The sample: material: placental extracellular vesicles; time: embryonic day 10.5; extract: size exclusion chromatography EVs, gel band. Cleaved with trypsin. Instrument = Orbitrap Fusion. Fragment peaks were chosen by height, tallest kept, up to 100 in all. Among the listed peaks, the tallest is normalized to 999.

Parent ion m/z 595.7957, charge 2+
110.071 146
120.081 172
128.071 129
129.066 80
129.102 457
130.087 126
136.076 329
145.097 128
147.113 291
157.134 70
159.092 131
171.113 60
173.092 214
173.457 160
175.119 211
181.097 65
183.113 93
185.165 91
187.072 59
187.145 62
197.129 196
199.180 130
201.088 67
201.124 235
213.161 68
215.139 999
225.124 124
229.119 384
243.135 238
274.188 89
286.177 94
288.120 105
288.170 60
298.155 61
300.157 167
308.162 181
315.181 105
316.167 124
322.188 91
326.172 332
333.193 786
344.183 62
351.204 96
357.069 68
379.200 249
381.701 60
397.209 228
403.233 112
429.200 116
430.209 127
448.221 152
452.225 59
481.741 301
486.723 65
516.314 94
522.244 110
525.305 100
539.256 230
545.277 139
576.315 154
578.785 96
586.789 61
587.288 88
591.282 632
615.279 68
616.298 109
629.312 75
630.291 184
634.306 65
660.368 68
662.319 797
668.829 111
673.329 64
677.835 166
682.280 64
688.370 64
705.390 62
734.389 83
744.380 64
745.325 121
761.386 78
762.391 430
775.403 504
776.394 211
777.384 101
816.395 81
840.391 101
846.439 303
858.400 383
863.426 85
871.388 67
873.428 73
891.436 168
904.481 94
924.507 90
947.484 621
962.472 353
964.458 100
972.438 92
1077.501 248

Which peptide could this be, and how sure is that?
* LDAEWKDWK, probability 0.99

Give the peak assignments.
129.102: y1-H2O
130.087: y1-NH3
147.113: y1
159.092: imm(W)
201.124: a2
229.119: b2
300.157: b3
315.181: y2-H2O
316.167: y2-NH3
333.193: y2
381.701: y5^2
429.200: b4
430.209: y3-H2O
448.221: y3
481.741: y7^2
539.256: y8^2
576.315: y4
586.789: precursor-H2O^2
587.288: precursor-NH3^2
615.279: b5
616.298: WKDW internal
744.380: y5-H2O
762.391: y5
840.391: b7-H2O
858.400: b7
873.428: y6-H2O
891.436: y6
962.472: y7
1077.501: y8

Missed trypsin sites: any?
1 missed, following K6.

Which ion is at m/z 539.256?
Peak at m/z 539.256, assigned y8^2: the last 8 residues (DAEWKDWK), charge 2+.

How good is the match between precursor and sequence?
Calculation gives m/z 595.7957, hence an error of +0.1 ppm.

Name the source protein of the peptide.
Cathepsin J (Ctsj, Q9R014), residues 25 to 33.